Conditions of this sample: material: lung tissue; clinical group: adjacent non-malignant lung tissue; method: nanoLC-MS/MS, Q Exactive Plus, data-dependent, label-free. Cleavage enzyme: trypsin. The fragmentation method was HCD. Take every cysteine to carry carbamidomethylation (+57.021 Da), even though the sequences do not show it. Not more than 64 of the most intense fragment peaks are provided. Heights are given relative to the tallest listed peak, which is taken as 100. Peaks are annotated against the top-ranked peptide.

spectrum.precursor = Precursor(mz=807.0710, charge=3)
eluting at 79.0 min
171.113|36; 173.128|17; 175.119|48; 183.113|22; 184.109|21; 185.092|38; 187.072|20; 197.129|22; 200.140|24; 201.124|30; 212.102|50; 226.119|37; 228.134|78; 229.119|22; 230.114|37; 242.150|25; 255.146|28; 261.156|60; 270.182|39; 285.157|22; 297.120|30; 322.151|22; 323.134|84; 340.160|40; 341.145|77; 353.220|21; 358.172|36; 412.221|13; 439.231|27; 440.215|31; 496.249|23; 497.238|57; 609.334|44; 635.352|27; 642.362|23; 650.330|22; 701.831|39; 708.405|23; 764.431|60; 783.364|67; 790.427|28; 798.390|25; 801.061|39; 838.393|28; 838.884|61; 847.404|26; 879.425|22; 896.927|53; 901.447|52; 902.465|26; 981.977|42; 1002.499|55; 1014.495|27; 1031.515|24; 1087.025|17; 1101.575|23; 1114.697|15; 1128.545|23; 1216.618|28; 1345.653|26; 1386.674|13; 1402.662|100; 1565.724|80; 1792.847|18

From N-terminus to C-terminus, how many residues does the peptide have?
A total of 21 residues.

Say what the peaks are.
GI internal at 171.113, VT-CO internal at 173.128, VT-H2O internal at 183.113, GE internal at 187.072, QV-CO internal at 200.140, VT internal at 201.124, b2-H2O at 212.102, QV internal at 228.134, b2 at 230.114, y2 at 261.156, VGI internal at 270.182, QVG internal at 285.157, b3-H2O at 340.160, b3-NH3 at 341.145, b3 at 358.172, b4-H2O at 439.231, b4-NH3 at 440.215, b5-H2O at 496.249, b5-NH3 at 497.238, b6-H2O at 609.334, y5 at 635.352, y12 2+ at 701.831, b7-H2O at 708.405, y13 2+ at 783.364, precursor-H2O 3+ at 801.061, y14-H2O 2+ at 838.393, y14-NH3 2+ at 838.884, y14 2+ at 847.404, y15 2+ at 896.927, y7 at 901.447, y17 2+ at 981.977, y8 at 1002.499, y18 2+ at 1031.515, y19-NH3 2+ at 1087.025, y9 at 1101.575, b20-NH3 2+ at 1128.545, y11 at 1345.653, y12 at 1402.662, y13 at 1565.724, y15 at 1792.847

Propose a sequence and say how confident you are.
QTQVGIVQYGEN[Deamidated]VTHEFNLNK
Est. probability: 99%

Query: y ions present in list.
y2, y5, y7, y8, y9, y11, y12, y13, y14, y15, y17 and y18.